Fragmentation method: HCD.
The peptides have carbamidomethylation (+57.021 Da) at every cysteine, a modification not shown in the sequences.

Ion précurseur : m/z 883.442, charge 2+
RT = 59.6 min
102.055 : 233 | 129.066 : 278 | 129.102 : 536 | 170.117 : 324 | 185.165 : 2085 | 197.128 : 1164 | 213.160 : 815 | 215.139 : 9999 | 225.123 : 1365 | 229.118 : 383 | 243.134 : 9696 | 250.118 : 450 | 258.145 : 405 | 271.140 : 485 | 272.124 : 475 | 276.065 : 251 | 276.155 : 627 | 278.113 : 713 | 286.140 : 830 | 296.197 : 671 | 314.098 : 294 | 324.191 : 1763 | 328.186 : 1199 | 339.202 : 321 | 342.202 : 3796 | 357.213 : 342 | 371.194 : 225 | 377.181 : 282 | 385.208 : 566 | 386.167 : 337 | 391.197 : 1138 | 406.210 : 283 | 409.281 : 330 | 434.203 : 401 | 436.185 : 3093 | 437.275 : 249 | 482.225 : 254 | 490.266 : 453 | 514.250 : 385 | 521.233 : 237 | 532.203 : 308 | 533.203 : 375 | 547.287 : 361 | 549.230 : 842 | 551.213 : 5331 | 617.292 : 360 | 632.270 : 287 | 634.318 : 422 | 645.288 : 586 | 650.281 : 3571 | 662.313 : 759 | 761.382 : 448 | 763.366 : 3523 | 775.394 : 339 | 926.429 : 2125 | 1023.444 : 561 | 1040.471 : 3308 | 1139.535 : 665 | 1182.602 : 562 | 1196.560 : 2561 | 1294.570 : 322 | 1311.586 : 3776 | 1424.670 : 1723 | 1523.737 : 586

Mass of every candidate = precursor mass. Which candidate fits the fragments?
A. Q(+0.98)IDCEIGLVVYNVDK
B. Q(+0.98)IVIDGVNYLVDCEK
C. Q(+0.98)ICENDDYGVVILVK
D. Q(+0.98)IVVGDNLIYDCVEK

Candidate B. Totals of matched b and y ions: 2 for A, 14 for B, 3 for C and 7 for D.

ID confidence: 0.99
Matched peaks: 215.139 [a2] | 243.134 [b2] | 551.213 [y4] | 342.202 [b3] | 1311.586 [y11] | 650.281 [y5] | 763.366 [y6] | 1040.471 [y8] | 436.185 [y3] | 1196.560 [y10] | 926.429 [y7] | 185.165 [int IV-28] | 324.191 [b3-18] | 1424.670 [y12] | 225.123 [b2-18] | 328.186 [int VID] | 391.197 [int NYL] | 286.140 [int IDG] | 213.160 [int IV] | 278.113 [int NY] | 1139.535 [y9] | 276.155 [y2] | 1523.737 [y13] | 385.208 [int VIDG] | 1023.444 [y8-17] | 129.102 [y1-18] | 271.140 [int GVN] | 272.124 [int DGV] | 490.266 [int VNYL] | 250.118 [int NY-28] | 258.145 [y2-18] | 434.203 [int GVNY] | 229.118 [int ID] | 533.203 [y4-18] | 386.167 [int DGVN] | 1294.570 [y11-17] | 632.270 [y5-18] | 377.181 [int VNY] | 276.065 [int DC] | 437.275 [b4-18] | 102.055 [a1]